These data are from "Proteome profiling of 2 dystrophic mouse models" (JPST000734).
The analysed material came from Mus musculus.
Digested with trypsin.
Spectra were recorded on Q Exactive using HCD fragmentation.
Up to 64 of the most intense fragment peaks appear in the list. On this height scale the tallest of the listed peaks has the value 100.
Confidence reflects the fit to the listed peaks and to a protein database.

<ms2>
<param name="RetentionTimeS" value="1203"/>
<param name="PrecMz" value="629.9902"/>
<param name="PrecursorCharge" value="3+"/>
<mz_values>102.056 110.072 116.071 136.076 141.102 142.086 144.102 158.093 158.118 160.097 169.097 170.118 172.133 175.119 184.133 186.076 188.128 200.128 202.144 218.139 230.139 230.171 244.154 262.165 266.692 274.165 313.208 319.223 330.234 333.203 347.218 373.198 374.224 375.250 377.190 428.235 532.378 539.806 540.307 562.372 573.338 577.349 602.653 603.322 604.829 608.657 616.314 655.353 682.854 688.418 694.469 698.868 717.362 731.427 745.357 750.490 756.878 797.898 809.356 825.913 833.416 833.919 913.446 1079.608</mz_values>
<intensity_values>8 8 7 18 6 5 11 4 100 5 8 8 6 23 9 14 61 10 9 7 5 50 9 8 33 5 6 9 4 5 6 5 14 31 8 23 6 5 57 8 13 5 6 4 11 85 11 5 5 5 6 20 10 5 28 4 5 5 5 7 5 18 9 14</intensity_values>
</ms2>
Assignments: Imm-E at 102.056; Imm-Y at 136.076; y1-17 at 158.093; y1 at 175.119; whole tag at 230.171; y2^2 at 266.692; b2-64 at 428.235; y2 at 532.378; y7^2 at 540.307; y8^2 at 604.829; precursor-64^3 at 608.657; b4-64 at 616.314; y9^2 at 655.353; y10^2 at 698.868; y4-17 at 731.427; b5-64 at 745.357; b5 at 809.356; b7-64 at 913.446; y7 at 1079.608
Likeliest peptide: [TMT6plex]-M[Oxidation]DSTEPAYSEK[TMT6plex]R [0.99]
Monoisotopic mass: 1886.9450 Da | Intensity explained: 45% | Bond coverage: 6 of 11 | Source protein: Elongation factor 1-alpha 2 (Eef1a2, P62631) | Species: Mus musculus | Neutral mass: 1886.949 Da | Stretches of unproven order: M1-D2, P6-E10